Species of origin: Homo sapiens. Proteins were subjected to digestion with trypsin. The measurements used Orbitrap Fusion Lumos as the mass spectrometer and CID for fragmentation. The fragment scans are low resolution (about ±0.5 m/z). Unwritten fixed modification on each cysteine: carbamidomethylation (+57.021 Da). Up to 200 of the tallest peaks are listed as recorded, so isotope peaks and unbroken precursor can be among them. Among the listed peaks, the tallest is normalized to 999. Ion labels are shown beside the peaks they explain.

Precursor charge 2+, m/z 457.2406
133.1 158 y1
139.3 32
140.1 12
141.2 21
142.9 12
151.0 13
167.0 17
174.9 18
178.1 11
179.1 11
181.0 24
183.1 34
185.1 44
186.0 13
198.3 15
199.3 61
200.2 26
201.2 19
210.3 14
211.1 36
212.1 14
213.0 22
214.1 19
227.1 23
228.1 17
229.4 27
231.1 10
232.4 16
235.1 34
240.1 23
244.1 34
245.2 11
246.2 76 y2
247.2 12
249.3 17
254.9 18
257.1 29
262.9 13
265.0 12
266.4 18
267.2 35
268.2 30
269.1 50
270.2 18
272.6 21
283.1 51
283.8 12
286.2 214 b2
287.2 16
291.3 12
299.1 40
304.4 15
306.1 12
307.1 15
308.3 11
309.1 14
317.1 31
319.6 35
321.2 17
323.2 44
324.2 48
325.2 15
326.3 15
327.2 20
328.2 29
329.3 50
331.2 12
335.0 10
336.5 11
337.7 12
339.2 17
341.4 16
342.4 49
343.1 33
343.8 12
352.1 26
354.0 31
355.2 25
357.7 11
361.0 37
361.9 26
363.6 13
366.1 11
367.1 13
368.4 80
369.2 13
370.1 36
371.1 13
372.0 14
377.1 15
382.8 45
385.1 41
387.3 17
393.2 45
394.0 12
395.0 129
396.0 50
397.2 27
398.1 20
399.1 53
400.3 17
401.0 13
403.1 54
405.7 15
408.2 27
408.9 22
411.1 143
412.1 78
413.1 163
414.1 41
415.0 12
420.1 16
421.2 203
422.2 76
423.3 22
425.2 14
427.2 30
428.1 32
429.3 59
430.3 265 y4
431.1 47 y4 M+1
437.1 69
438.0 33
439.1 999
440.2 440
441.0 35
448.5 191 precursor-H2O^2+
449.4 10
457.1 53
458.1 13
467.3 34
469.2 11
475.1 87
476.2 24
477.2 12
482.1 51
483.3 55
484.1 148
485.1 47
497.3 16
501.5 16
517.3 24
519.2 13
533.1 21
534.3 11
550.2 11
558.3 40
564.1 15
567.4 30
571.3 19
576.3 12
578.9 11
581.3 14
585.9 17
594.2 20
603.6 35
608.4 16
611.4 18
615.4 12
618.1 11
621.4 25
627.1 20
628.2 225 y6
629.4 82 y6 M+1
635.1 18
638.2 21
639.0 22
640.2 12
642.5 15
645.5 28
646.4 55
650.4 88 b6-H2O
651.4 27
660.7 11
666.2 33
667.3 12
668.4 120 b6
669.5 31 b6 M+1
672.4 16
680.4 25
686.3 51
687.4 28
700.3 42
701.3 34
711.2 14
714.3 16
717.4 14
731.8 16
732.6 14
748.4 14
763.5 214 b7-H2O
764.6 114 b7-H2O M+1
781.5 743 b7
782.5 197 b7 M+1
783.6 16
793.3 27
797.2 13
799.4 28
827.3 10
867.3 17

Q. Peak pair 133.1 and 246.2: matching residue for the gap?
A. The observed gap, 113.1, agrees with the residue mass of leucine or isoleucine (L/I), 113.1.

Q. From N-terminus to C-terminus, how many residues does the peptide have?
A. Length: 8 residues.

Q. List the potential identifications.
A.
#1 ERPTPSLN (near certain)

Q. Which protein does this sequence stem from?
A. Bifunctional glutamate/proline--tRNA ligase (EPRS1, P07814), residues 734 to 741.

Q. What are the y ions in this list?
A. y1, y2, y4 and y6.